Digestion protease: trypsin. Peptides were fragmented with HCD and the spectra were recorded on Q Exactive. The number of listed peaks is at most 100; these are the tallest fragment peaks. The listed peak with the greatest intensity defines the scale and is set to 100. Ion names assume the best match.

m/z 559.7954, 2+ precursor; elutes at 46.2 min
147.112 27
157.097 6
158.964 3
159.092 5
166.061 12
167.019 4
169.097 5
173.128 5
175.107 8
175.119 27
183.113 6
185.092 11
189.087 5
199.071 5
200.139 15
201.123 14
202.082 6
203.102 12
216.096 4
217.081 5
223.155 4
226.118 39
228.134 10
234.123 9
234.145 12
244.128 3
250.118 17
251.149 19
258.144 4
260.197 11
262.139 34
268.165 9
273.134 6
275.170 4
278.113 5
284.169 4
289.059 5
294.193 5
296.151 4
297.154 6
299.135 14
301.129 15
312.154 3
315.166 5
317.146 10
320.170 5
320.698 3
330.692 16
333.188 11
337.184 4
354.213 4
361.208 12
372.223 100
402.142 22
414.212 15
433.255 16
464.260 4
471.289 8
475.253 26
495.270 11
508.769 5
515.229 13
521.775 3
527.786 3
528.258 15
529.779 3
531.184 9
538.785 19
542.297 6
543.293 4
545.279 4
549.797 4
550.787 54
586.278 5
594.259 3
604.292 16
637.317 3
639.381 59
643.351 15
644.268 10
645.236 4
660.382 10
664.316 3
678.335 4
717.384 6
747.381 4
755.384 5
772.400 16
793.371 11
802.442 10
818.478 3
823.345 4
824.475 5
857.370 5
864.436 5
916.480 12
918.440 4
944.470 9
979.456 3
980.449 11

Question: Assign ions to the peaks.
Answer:
y1 +K 147.11
y2 +Q 275.17
y3 +P 372.22
y4 +V 471.29
y6 +PA 639.38
y7 +Y 802.44
y8 +N 916.48
b2 +TT 203.10
b3 +N 317.15
y2-17 258.14
y3-18 354.21
b2-18 185.09
b3-18 299.14
a2 175.11
parent-18^2+ 550.79
PAV internal 268.17

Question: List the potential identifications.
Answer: TTNYPAVPQK, probability 0.99

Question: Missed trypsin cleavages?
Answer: None.

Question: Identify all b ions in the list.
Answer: b2 and b3.